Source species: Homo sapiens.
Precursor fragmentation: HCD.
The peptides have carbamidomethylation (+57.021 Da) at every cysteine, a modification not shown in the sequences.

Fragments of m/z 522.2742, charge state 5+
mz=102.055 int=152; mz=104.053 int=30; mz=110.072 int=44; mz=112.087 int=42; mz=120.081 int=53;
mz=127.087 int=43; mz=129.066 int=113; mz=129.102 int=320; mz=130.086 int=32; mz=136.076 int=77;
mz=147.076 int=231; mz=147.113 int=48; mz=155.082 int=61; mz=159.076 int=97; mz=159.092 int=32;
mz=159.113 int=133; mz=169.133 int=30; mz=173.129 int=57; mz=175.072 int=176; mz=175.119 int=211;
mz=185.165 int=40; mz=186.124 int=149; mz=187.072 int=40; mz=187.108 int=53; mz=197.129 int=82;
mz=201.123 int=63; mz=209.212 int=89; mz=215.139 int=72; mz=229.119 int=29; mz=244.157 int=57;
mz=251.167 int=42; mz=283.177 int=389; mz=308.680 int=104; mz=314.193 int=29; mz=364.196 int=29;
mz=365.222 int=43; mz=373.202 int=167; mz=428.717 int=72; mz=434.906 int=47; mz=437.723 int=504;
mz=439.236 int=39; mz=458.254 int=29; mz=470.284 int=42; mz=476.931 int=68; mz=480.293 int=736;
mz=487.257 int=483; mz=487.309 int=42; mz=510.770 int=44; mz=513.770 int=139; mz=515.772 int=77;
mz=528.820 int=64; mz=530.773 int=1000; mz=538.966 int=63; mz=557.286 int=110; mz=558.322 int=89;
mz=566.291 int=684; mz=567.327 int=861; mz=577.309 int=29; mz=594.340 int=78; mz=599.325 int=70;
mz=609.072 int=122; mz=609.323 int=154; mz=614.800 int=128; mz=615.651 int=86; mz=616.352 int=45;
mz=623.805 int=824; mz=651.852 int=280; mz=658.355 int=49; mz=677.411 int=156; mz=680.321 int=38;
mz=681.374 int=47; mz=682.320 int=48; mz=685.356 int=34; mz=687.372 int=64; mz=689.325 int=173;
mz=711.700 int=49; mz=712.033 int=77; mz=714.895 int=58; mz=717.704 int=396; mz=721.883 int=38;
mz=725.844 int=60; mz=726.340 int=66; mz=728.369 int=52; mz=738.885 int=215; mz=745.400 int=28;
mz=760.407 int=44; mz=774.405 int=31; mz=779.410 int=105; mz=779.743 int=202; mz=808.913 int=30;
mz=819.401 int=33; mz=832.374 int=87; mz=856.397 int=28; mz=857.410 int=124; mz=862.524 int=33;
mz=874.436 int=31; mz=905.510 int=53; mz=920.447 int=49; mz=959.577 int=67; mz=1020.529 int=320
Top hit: SSPGKPPRLVGGPMDASVEEEGVRR, probability 99%
PTMs: none; Elemental formula: C109H183N35O37S; Protein match: Cystatin-C (CST3, P01034); Protein positions: 27-51; Species: Homo sapiens
Identified fragments: 102.055 = imm(E), 104.053 = imm(M), 112.087 = imm(R-NH3), 127.087 = int(PG-CO), 147.076 = a2, 155.082 = int(PG), 159.076 = int(AS), 159.113 = int(SV-CO), 175.072 = b2, 175.119 = y1, 186.124 = int(GK), 187.072 = int(DA), 187.108 = int(SV), 201.123 = int(VE-CO), 229.119 = int(VE), 244.157 = y4^2, 283.177 = int(PGK), 308.680 = y5^2, 314.193 = y2-NH3, 364.196 = y6-H2O^2, 373.202 = y6^2, 428.717 = y7-H2O^2, 437.723 = y7^2, 470.284 = y4-NH3, 487.257 = y8^2, 487.309 = y4, 530.773 = y9^2, 557.286 = y10-H2O^2, 558.322 = b12-H2O^2, 566.291 = y10^2, 567.327 = b12^2, 599.325 = y5-NH3, 614.800 = y11-H2O^2, 616.352 = y5, 623.805 = y11^2, 680.321 = y12-H2O^2, 681.374 = b14^2, 685.356 = y19^3, 689.325 = y12^2, 717.704 = y20^3, 728.369 = y6-NH3, 738.885 = b15^2, 745.400 = y6, 760.407 = y21^3, 774.405 = b16^2, 779.410 = y22^3, 779.743 = y22^3 M+1, 808.913 = b17-H2O^2, 857.410 = y7-NH3, 874.436 = y7